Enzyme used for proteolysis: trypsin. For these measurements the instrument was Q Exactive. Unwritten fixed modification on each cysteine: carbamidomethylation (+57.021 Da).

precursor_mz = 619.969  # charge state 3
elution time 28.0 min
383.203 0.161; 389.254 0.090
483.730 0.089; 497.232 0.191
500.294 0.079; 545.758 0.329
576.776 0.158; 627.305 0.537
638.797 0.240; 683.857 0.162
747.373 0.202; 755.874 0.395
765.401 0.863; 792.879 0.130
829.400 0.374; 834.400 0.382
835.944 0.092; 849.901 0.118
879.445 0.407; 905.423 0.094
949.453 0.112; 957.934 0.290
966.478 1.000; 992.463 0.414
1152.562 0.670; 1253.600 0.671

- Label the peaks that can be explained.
  765.40 → y6
383.20 → y6++
879.45 → y7 +N
966.48 → y8 +S
1152.56 → y9 +W
576.78 → y9++
1253.60 → y10 +T
627.31 → y10++
683.86 → y11++ +I
755.87 → y13++ +GS
829.40 → y14++ +F
949.45 → y8-NH3

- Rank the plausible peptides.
  AEFGSITWSNPQHEVR
Reliability: 99%

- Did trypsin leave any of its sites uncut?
  Zero.

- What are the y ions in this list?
  y6, y7, y8, y9, y10, y11, y13 and y14.

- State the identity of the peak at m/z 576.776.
  What appears at m/z 576.776 is y9++, namely the last 9 residues (WSNPQHEVR), charge 2+.

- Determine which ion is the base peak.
  It is y8 at m/z 966.478: the last 8 residues (SNPQHEVR), charge 1+.